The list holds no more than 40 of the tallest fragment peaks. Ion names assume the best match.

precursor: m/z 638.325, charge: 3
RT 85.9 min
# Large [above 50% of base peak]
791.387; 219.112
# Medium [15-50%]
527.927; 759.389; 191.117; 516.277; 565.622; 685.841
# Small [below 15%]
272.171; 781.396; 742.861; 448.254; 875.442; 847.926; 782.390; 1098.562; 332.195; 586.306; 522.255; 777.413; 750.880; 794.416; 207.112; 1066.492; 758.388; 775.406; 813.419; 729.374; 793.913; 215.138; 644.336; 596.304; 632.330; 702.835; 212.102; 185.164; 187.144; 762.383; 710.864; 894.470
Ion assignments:
| m/z | ion |
|---|---|
| 516.28 | y6 |
| 644.34 | y7 |
| 781.40 | y8 |
| 894.47 | y9 |
| 685.84 | y13(2+) |
| 742.86 | y14(2+) |
| 527.93 | y15(3+) |
| 847.93 | y16(2+) |
| 565.62 | y16(3+) |
| 219.11 | b2 |
| 332.20 | b3 |
| 791.39 | b14(2+) |
| 710.86 | y14-64(2+) |
| 782.39 | b14-18(2+) |
| 191.12 | a2 |
| 212.10 | int PN |
Likeliest peptide: FALPNSEIM[Oxidation]IHQPSGGAK (confidence 0.99)
Molecular formula: C84H133N23O26S | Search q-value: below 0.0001

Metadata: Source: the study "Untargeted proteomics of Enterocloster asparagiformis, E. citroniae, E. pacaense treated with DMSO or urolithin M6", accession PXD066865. The sample: material: cell lysate; treatment: vehicle (DMSO); time: 4 h. Protease: trypsin. MS/MS acquired on Orbitrap Fusion.